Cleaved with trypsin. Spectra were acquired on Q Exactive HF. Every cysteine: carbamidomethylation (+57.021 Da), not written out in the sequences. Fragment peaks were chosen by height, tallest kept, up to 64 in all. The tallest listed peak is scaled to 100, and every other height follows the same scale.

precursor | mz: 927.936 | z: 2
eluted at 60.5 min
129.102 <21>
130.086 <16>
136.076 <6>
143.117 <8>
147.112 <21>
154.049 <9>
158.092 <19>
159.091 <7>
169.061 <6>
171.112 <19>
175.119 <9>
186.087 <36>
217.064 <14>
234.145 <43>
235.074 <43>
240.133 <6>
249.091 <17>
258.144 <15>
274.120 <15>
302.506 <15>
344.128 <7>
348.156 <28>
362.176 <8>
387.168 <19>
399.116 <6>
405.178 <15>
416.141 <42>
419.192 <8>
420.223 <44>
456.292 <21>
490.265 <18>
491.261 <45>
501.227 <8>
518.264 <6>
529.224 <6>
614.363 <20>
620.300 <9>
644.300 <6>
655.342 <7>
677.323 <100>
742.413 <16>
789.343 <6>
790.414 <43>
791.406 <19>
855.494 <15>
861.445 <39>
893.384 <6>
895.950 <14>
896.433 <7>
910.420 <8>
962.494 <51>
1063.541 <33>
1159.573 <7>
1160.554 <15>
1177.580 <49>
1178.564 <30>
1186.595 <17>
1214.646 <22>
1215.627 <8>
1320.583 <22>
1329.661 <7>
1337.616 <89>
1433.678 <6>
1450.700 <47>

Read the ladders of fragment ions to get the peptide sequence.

The 2+ precursor ion, m/z 927.936, has neutral mass 1853.857 Da.

y-ion ladder, read starting at the C-terminus, from H2O plus a proton (19.018):
y1 147.112: +128.094 = K
y2 234.145: +87.033 = S
y3 420.223: +186.078 = W
y4 491.261: +71.038 = A
y5 620.300: +129.039 = E
y6 677.323: +57.023 = G
y7 790.414: +113.091 = L/I
y8 861.445: +71.031 = A
y9 962.494: +101.049 = T
y10 1063.541: +101.047 = T
y11 1177.580: +114.039 = N
y12 1337.616: +160.036 = C(+57.02)
y13 1450.700: +113.084 = L/I
What remains between the final y ion and the whole peptide (MH+)? 404.16 = a gap, not read here

Here is the b series, read from the N-terminus and starting from a proton (1.007):
b2 171.112: +170.105 = a gap (could be A + V, or G + L/I, in either order)
b3 258.144: +87.032 = S
b4 405.178: +147.034 = M(+15.99)
b5 518.264: +113.086 = L/I
b? 893.384: +375.120 = a gap, not read here
b? 1178.564: +285.180 = a gap, not read here

Combined: {170.105}SM[+15.9949]LCNTTALGEAWSK. These steps give only the mass of each gap. L = Leu or Ile.

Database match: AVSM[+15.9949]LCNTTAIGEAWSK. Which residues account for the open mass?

AV weighs 170.106, for the gap of 170.105.
Whole peptide: calculated 1853.865 Da, measured 1853.857.

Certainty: 99%
Ions assigned: 129.102 [y1-18] | 130.086 [y1-17] | 143.117 [a2] | 147.112 [y1] | 159.091 [W immonium] | 171.112 [b2] | 217.064 [int(SM[+15.9949]-18)] | 234.145 [y2] | 235.074 [int(SM[+15.9949])] | 240.133 [b3-18] | 258.144 [b3] | 274.120 [int(LC)] | 348.156 [int(SM[+15.9949]L)] | 387.168 [b4-18] | 405.178 [b4] | 420.223 [y3] | 490.265 [a5] | 491.261 [y4] | 518.264 [b5] | 620.300 [y5] | 677.323 [y6] | 790.414 [y7] | 861.445 [y8] | 893.384 [b8] | 962.494 [y9] | 1063.541 [y10] | 1159.573 [y11-18] | 1160.554 [b11-18] | 1177.580 [y11] | 1178.564 [b11] | 1320.583 [y12-17] | 1337.616 [y12] | 1433.678 [y13-17] | 1450.700 [y13]